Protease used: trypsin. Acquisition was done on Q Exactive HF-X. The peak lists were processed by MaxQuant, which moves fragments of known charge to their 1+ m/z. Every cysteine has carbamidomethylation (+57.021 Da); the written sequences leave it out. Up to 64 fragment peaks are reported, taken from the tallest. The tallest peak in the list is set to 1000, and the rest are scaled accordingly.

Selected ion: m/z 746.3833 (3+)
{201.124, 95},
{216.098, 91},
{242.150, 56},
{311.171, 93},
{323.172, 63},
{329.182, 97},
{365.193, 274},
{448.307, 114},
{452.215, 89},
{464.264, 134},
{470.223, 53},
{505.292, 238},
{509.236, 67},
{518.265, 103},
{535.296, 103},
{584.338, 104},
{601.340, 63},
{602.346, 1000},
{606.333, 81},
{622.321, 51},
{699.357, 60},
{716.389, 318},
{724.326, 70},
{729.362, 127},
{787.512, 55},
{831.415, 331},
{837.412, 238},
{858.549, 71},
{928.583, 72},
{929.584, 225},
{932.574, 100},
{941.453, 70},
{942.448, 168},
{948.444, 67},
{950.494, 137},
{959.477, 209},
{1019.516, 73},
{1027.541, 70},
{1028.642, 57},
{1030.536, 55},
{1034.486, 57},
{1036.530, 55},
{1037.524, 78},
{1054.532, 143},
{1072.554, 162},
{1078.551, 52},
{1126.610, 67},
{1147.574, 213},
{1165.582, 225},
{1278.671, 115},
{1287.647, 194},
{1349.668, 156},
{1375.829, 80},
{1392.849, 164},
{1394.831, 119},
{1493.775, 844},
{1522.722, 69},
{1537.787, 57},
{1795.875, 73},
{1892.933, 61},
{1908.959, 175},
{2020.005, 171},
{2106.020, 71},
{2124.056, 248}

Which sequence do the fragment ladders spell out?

Converting the precursor at m/z 746.3833 (3+) to neutral mass gives 2236.128 Da.

Beginning at water plus a proton (19.018), read the y ions from the C-terminus:
y ion 505.292: +486.274 = a gap that this step does not resolve
y ion 602.346: +97.054 = P
y ion 716.389: +114.043 = N
y ion 831.415: +115.026 = D
y ion 959.477: +128.062 = Q
y ion 1072.554: +113.077 = L/I
y ion 1287.647: +215.093 = tentatively N + T, or Q + S, order unknown
y ion 1537.787: +250.140 = tentatively H + L/I, order unknown
y ion 1795.875: +258.088 = possibly E + E
y ion 1908.959: +113.084 = L/I
y ion 2124.056: +215.097 = tentatively N + T, or Q + S, order unknown
What remains between the final y ion and the whole peptide (MH+)? 113.08 = L/I

The b-ion series, read from the N-terminus, with a start of 1.007 (one proton):
b2 201.124: +200.117 = tentatively L/I + S, or T + V, order unknown
b3 329.182: +128.058 = Q
b ion 837.412: +508.230 = a gap that this step does not resolve
b ion 950.494: +113.082 = L/I
b ion 1037.524: +87.030 = S
b ion 1165.582: +128.058 = Q
b ion 1278.671: +113.089 = L/I

Between the cleavages of b 201.124 and y 2124.056, by the precursor mass: 87.04 = S
Between the cleavages of b 837.412 and y 1537.787, by the precursor mass: 137.06 = H

These steps get as far as LSQL<258.088>HLSQLQDNP<486.274>, leaving the gaps open. L stands for leucine or isoleucine, which have the same mass.

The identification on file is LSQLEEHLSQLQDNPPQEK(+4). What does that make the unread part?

258.088: EE, 258.085 by calculation
486.274: PQEK(+4), 486.274 by calculation
Calculated mass 2236.127 Da; observed 2236.128 Da.

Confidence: 99%
Fragment ions: {"201.124": "b2", "216.098": "internal SQ", "242.150": "internal QL", "311.171": "b3-H2O", "323.172": "internal PPQ", "329.182": "b3", "452.215": "internal PPQE", "505.292": "y4", "509.236": "internal LEEH", "584.338": "y5-H2O", "602.346": "y5", "699.357": "y6-NH3", "716.389": "y6", "831.415": "y7", "837.412": "b7", "941.453": "y8-H2O", "942.448": "y8-NH3", "950.494": "b8", "959.477": "y8", "1019.516": "b9-H2O", "1037.524": "b9", "1072.554": "y9", "1147.574": "b10-H2O", "1165.582": "b10", "1278.671": "b11", "1287.647": "y11", "1537.787": "y13", "1795.875": "y15", "1908.959": "y16", "2020.005": "y17-NH3", "2106.020": "y18-H2O", "2124.056": "y18"}